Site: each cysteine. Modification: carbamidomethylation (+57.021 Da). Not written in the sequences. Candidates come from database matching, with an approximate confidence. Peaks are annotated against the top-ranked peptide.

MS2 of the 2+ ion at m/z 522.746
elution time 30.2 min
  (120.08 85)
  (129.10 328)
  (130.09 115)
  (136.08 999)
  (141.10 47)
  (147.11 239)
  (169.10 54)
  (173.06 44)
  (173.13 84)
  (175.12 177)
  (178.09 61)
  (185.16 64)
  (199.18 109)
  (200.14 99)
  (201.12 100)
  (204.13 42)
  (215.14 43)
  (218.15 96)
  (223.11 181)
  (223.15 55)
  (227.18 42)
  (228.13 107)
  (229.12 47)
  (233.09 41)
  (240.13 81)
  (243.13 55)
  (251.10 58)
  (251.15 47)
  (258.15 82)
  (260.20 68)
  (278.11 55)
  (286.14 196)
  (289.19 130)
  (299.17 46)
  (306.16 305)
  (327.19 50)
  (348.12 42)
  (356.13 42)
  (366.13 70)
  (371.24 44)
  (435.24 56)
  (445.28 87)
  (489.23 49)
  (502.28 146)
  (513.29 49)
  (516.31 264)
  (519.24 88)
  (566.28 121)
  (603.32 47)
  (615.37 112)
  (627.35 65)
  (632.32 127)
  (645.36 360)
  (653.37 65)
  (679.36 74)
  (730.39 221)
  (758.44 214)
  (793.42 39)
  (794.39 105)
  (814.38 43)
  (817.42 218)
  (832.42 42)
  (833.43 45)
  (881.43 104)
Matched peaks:
175.12	y1 +R
435.24	y3 +LM[Oxidation]
566.28	y4 +M
679.36	y5 +I
794.39	y6 +D
881.43	y7 +S
251.10	b2 +YS
366.13	b3 +D
371.24	y3-CH4SO
502.28	y4-CH4SO
615.37	y5-CH4SO
730.39	y6-CH4SO
817.42	y7-CH4SO
233.09	b2-H2O
348.12	b3-H2O
223.11	a2
136.08	imm. Y
Possible identities:
* YSDIMLM[Oxidation]R (65%)
* YSDIM[Oxidation]LMR (35%)
Localization is not certain.

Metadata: Cleaved with trypsin. Instrument: Q Exactive HF (fragmentation by HCD).